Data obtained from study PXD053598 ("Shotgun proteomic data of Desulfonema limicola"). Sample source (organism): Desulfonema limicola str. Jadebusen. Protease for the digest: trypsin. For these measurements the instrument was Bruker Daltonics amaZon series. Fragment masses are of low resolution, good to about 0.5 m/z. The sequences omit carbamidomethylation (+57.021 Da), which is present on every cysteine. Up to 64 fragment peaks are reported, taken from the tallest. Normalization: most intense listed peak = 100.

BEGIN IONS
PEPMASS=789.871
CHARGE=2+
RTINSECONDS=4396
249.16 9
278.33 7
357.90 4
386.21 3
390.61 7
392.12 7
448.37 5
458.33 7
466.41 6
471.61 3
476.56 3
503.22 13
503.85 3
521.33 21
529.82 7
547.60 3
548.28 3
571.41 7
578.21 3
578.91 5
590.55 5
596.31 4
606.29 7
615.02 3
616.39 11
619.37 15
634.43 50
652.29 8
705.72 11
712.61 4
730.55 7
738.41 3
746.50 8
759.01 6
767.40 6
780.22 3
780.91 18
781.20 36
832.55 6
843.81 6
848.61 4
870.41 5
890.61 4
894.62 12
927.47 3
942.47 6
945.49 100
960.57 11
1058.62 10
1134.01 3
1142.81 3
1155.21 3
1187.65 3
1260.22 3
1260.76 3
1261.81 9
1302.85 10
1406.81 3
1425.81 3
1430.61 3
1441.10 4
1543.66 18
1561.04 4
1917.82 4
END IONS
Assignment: YLDELPTQGNESGR
ID confidence: firm
Runners-up: -
Modified residues: none
Molecular formula: C66H103N19O26
Monoisotopic mass: 1577.7322 Da
Matched intensity: 60%
Protein match: Fumarate hydratase class I (fumA, A0A975BB58)
Protein positions: 250-263
Protein's organism: Desulfonema limicola
Order not fixed by the main ion series: Y1-L2, G9-N10, S12-R14
Fragment ions: 945.49 y9, 634.43 b5, 781.20 precursor-H2O^2, 521.33 b4, 619.37 y6, 503.22 b4-H2O, 960.57 b8, 616.39 b5-H2O, 1302.85 y12, 1058.62 y10, 249.16 a2, 652.29 y12^2, 730.55 y7-NH3, 529.82 y10^2, 392.12 b3, 942.47 b8-H2O, 832.55 b7, 448.37 y4, 848.61 y8, 1260.76 b11, 1187.65 y11, 927.47 y9-H2O